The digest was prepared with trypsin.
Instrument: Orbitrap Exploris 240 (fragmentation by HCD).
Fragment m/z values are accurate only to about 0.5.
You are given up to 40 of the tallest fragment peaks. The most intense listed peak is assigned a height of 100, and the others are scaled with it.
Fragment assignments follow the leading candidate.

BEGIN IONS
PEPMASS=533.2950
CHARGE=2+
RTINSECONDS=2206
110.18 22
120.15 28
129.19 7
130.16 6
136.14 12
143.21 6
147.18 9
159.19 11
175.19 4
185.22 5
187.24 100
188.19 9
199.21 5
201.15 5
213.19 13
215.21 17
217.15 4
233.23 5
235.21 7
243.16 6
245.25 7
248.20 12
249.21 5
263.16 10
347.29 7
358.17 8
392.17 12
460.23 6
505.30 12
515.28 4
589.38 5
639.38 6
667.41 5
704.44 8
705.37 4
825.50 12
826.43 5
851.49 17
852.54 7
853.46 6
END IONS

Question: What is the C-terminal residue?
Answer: K = lysine.

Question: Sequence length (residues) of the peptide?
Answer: 9 residues in total.

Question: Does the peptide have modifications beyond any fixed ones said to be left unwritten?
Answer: No, nothing to report.

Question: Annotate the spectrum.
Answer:
y1	147.18
y2	248.20
y3	347.29
y5	589.38
y6	704.44
y7	851.49
b2	215.21
y1-H2O	129.19
a2	187.24
immonium F	120.15
y6 13C	705.37
y7 13C	852.54

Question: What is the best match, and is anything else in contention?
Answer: TLFDELVTK
Assignment confidence: 99%